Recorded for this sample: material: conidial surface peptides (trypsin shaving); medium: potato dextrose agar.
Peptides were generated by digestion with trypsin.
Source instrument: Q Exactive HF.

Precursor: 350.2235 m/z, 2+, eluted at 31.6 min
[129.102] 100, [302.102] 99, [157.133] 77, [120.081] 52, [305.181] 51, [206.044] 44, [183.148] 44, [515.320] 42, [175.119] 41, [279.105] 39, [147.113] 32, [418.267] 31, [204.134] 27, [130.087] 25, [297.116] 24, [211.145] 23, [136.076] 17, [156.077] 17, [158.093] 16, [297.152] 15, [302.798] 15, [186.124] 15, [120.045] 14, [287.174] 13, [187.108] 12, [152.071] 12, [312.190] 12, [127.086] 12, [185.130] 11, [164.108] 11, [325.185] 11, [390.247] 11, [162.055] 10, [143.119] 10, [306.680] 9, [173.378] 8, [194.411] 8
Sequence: ALPLTGK
Probability: 0.99
Modifications: none; Formula: C32H58N8O9; Monoisotopic mass: 698.4327 Da; Intensity explained: 43%; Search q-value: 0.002
Assigned peaks: 129.102 [y1-H2O], 157.133 [a2], 305.181 [y3], 515.320 [y5], 147.113 [y1], 418.267 [y4], 204.134 [y2], 130.087 [y1-NH3], 186.124 [y2-H2O], 287.174 [y3-H2O], 187.108 [y2-NH3], 185.130 [b2]